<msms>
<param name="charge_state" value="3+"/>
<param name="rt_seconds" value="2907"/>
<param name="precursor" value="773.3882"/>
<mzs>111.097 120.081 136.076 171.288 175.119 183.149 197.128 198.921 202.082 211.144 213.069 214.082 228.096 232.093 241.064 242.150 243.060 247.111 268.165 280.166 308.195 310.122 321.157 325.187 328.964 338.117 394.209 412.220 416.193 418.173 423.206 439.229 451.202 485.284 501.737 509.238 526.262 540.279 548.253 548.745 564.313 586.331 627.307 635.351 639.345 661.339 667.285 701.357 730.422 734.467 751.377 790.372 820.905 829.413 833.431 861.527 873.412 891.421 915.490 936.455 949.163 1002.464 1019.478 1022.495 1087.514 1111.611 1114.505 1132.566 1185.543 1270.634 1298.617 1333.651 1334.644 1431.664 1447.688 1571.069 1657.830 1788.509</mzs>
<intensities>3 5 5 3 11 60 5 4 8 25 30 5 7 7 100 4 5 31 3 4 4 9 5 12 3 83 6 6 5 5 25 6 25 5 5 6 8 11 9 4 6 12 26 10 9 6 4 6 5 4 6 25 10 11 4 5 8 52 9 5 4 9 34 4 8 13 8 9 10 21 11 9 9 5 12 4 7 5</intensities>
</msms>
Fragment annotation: y1 (175.119), y3 (439.229), y4 (540.279), y5 (627.307), y6 (790.372), y7 (891.421), y8 (1019.478), y9 (1132.566), y11 (1333.651), y12 (1447.688), y14 (1657.830), y14++ (829.413), b2 (241.064), b3 (338.117), b4 (451.202), b5 (548.253), b6 (661.339), y2-NH3 (321.157), y7-H2O (873.412), y8-NH3 (1002.464), y8-NH3++ (501.737), y14-NH3++ (820.905), a2 (213.069), a3 (310.122), a4 (423.206), int PL-CO (183.149), int NS (202.082), int PL (211.144), int LQ (242.150), int PPL (308.195), int PLN (325.187), int PLNS (412.220), int PLNSN (526.262), int PLNSNL (639.345), imm(Y) (136.076), y11 M+1 (1334.644)
Suggested sequence: C(+39.99)PPLPLPLNSNLQTYSTTYR
ID confidence: 75%
Next best: none

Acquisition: Protease: trypsin. The mass spectrometer used for acquisition was Q Exactive.